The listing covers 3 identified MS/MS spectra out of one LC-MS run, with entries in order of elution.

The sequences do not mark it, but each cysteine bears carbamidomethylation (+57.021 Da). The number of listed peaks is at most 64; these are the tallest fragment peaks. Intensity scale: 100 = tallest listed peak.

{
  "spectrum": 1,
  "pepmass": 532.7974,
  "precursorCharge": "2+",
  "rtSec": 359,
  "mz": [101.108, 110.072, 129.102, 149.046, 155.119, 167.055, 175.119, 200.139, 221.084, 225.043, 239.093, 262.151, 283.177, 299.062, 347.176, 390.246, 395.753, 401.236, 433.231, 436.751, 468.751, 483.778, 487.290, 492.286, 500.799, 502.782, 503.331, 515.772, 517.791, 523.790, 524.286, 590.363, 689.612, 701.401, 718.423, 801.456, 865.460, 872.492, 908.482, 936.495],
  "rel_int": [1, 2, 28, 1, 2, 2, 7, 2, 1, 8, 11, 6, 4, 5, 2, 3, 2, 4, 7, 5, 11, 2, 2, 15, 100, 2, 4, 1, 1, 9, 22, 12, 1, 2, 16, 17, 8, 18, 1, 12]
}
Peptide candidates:
1. KAM[Oxidation]QSLKSR: confident
Modifications: oxidation on M3
Residues whose order the peaks leave open: none
Peak assignments: {"a1": 101.11, "y1": 175.12, "b2": 200.14, "y2": 262.15, "b3-CH4SO": 283.18, "b3": 347.18, "y3": 390.25, "y7-CH4SO²⁺": 401.24, "y7²⁺": 433.23, "y8-CH4SO²⁺": 436.75, "y8²⁺": 468.75, "precursor-CH4SO²⁺": 500.80, "y4": 503.33, "precursor-H2O²⁺": 523.79, "precursor-NH3²⁺": 524.29, "y5": 590.36, "y6-NH3": 701.40, "y6": 718.42, "y7-CH4SO": 801.46, "y7": 865.46, "y8-CH4SO": 872.49, "y8": 936.50}

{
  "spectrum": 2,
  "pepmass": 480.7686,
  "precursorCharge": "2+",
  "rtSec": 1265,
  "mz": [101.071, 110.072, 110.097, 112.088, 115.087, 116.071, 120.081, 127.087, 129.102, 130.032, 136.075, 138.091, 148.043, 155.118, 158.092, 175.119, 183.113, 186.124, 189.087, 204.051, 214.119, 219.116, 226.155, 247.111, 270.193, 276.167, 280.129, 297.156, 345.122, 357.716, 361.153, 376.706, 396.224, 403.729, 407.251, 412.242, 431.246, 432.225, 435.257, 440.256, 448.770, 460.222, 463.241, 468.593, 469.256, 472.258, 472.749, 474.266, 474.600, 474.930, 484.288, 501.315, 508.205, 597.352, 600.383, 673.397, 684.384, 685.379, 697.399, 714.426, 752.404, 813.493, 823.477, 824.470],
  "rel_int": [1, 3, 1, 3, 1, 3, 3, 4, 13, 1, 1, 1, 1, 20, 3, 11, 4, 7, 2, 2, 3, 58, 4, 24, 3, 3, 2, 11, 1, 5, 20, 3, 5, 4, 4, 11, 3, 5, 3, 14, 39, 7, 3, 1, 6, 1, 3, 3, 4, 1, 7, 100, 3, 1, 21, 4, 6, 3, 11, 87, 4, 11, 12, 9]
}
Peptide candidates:
1. M[Oxidation]VNVPKTR: confident
Modifications: oxidation on M1
Residues whose order the peaks leave open: P5-K6
Peak assignments: {"imm R-NH3": 112.09, "y1-NH3": 158.09, "y1": 175.12, "b2-CH4SO": 183.11, "int(VN-CO)": 186.12, "int(VN)": 214.12, "a2": 219.12, "int(PK)": 226.16, "b2": 247.11, "y2": 276.17, "b3-CH4SO": 297.16, "y6²⁺": 357.72, "b3": 361.15, "b4-CH4SO": 396.22, "y7²⁺": 407.25, "a4": 432.23, "precursor-CH4SO²⁺": 448.77, "b4": 460.22, "precursor-NH3²⁺": 472.26, "y4-NH3": 484.29, "y4": 501.32, "y5": 600.38, "y6-NH3": 697.40, "y6": 714.43, "y7": 813.49}

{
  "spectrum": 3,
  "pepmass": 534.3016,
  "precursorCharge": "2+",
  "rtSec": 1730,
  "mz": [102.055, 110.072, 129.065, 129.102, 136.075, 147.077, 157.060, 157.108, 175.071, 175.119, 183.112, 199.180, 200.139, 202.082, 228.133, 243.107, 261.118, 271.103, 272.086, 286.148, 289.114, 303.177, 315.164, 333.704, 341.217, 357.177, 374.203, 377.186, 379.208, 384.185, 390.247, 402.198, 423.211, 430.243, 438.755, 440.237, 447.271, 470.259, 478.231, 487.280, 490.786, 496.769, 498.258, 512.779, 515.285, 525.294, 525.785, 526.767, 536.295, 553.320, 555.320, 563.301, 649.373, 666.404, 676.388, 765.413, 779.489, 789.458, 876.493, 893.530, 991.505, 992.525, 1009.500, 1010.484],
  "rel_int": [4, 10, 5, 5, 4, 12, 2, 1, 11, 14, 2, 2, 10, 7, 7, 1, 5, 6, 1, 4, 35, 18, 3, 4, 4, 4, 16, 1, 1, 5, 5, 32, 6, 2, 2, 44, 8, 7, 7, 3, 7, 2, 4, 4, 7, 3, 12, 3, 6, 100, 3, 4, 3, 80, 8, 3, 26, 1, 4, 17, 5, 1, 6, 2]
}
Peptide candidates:
1. SSNLILHQR: probable
2. SSNLIIHQR: unlikely
3. SSNLLLHQR: unlikely
These differ only by I and L, which have the same mass.
Modifications: none
Residues whose order the peaks leave open: none
Peak assignments under the best match: {"imm H": 110.07, "a2": 147.08, "b2-H2O": 157.06, "y1-H2O": 157.11, "b2": 175.07, "y1": 175.12, "int(NL-CO)": 200.14, "int(SN)": 202.08, "int(NL)": 228.13, "a3": 261.12, "b3-H2O": 271.10, "b3-NH3": 272.09, "y2-NH3": 286.15, "b3": 289.11, "y2": 303.18, "int(SNL)": 315.16, "y5²⁺": 333.70, "int(NLI)": 341.22, "a4": 374.20, "int(LHQ)": 379.21, "b4-H2O": 384.19, "y6²⁺": 390.25, "b4": 402.20, "y3-NH3": 423.21, "y7-NH3²⁺": 438.76, "y3": 440.24, "y7²⁺": 447.27, "y8²⁺": 490.79, "b5-NH3": 498.26, "b5": 515.29, "precursor-H2O²⁺": 525.29, "precursor-NH3²⁺": 525.79, "y4-NH3": 536.30, "y4": 553.32, "y5-NH3": 649.37, "y5": 666.40, "y6": 779.49, "y7": 893.53}

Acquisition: Sample source (organism): Homo sapiens. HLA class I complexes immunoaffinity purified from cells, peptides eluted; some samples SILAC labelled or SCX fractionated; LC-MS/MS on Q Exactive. Sample conditions: strain: HCC1143; material: cells; extract: HLA class I bound peptides (immunoprecipitation); method: Q Exactive. The data were collected using HCD fragmentation.